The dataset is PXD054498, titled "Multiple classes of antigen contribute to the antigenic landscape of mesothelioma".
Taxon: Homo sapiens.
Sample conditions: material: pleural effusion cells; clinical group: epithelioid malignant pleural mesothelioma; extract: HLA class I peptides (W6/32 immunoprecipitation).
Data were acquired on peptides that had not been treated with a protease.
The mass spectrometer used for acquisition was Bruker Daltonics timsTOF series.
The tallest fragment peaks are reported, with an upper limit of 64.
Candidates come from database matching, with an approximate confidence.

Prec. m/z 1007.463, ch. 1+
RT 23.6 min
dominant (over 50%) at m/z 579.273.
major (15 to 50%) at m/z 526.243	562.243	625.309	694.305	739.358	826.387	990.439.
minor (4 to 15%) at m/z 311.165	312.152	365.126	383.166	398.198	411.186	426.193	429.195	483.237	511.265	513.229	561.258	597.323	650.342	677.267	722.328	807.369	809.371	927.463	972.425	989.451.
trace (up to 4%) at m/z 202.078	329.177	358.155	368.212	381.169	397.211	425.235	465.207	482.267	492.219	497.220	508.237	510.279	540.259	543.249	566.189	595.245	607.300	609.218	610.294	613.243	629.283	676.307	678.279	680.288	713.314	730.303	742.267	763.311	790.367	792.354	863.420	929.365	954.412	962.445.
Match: AELDPVNSY (prob. 0.99)
Chemical formula: C44H66N10O17; Calculated monoisotopic mass: 1006.4607 Da; Protein's organism: Homo sapiens; Measured neutral mass: 1006.456 Da; Residues whose order the peaks leave open: A1-E2
Ions assigned:
383.17: y3
579.27: y5
694.31: y6
807.37: y7
429.20: b4
526.24: b5
625.31: b6
739.36: b7
826.39: b8
465.21: y4-17
561.26: y5-18
562.24: y5-17
676.31: y6-18
677.27: y6-17
790.37: y7-17
411.19: b4-18
508.24: b5-18
607.30: b6-18
722.33: b7-17
809.37: b8-17
597.32: a6
989.45: parent-18
990.44: parent-17
202.08: NS internal
311.17: PVN internal
312.15: DPV internal
358.16: ELD internal
398.20: PVNS internal
425.24: LDPV internal
426.19: DPVN internal
678.28: y6-17 isotope